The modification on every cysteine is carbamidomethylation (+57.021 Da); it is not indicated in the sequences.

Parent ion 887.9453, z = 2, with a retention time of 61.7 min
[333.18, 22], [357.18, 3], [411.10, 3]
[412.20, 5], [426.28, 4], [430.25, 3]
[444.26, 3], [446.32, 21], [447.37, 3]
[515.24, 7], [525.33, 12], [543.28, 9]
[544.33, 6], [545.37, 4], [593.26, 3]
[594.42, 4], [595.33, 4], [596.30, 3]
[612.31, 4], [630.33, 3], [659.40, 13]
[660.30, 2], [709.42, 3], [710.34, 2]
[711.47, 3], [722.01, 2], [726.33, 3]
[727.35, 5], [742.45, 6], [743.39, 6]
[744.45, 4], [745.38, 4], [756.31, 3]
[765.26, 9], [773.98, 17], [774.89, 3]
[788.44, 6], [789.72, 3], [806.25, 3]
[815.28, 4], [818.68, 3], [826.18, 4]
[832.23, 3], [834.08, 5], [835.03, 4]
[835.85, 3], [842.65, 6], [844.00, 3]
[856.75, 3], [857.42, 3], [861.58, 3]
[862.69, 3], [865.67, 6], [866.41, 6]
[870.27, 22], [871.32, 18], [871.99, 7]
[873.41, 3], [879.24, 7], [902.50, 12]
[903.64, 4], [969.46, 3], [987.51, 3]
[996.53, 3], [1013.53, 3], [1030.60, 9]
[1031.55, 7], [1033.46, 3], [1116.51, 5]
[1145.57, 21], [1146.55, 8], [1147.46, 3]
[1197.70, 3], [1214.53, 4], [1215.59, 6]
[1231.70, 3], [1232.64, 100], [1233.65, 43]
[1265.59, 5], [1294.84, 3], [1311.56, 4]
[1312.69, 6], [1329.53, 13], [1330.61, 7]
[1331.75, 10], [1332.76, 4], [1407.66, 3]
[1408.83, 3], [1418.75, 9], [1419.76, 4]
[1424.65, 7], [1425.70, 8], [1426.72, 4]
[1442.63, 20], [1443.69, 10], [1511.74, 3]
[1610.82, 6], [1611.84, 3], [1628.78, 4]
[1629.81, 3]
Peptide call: IDQSVSDQNENVISVK [0.99]
PTMs: none
Chemical formula: C73H123N21O30
Monoisotopic mass: 1773.8745 Da
Mass error: +0.9 ppm
Matched intensity: 68%
From protein: Uncharacterized protein YqaP (yqaP, P45913)
Residues: 102-117
Species: Bacillus subtilis
Cleavage: one end was not made by the enzyme
Peaks accounted for:
y3	333.18
b3	357.18
b4-18	426.28
b4	444.26
y4	446.32
y4 isotope	447.37
a5	515.24
b5-18	525.33
b5	543.28
y5	545.37
b6-18	612.31
b6	630.33
y6	659.40
y6 isotope	660.30
b7-18	727.35
b7	745.38
y14^2+	773.98
y7	788.44
b8	873.41
y8	902.50
y8 isotope	903.64
b9-18	969.46
b9	987.51
y9-17	1013.53
y9	1030.60
y9 isotope	1031.55
b10	1116.51
y10	1145.57
y10 isotope	1146.55
y11-18	1214.53
y11-17	1215.59
y11	1232.64
y11 isotope	1233.65
b12-18	1311.56
b12	1329.53
b12 isotope	1330.61
y12	1331.75
y12 isotope	1332.76
y13	1418.75
y13 isotope	1419.76
b13-18	1424.65
b13-17	1425.70
b13-17 isotope	1426.72
b13	1442.63
b13 isotope	1443.69
b14-18	1511.74
b15-18	1610.82
b15	1628.78
b15 isotope	1629.81

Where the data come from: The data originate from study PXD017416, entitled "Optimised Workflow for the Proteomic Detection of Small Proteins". The sample comes from Bacillus subtilis subsp. subtilis str. 168. It compares small protein enrichment on small-pore solid phase material, alternative proteases to trypsin (Lys-C, Arg-C, chymotrypsin) and a proteogenomic search database, and applies the protocol to cells grown under 14 conditions. Enzyme used for proteolysis: trypsin. Peptides were fragmented with CID. MS2 resolution: low (0.5 m/z tolerance).